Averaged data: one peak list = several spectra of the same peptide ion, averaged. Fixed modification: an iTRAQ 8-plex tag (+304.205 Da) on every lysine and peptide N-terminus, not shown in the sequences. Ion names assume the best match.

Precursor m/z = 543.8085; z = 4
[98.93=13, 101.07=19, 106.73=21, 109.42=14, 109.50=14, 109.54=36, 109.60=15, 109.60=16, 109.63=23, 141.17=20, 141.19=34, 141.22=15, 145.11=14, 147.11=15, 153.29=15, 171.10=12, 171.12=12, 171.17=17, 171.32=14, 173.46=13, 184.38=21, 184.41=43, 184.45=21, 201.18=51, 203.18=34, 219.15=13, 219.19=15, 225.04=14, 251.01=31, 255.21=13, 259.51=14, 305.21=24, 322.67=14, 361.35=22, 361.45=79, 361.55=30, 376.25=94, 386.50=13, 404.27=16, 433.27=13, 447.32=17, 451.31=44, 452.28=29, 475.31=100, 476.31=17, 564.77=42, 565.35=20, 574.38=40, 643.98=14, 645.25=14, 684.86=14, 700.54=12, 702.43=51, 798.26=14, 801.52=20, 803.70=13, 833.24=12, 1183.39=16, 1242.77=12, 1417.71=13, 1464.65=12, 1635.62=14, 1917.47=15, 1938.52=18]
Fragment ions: imm. Q at 101.07; intact tag at 305.21; b1 at 376.25; a2 at 447.32; y1 at 451.31; b2 at 475.31; b2 isotope at 476.31; y2 at 565.35; b3 at 574.38; b4 at 702.43; b5 at 801.52
Candidate peptides: {"AVVQVFEGTSGIDNK": "high, 99%"}
Formula: C82[13C]14H158N24[15N]2O30; Calculated monoisotopic mass: 2171.2048 Da; Bonds covered: 7 of 14

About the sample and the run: Taxon: Arabidopsis thaliana. These are HCD spectra.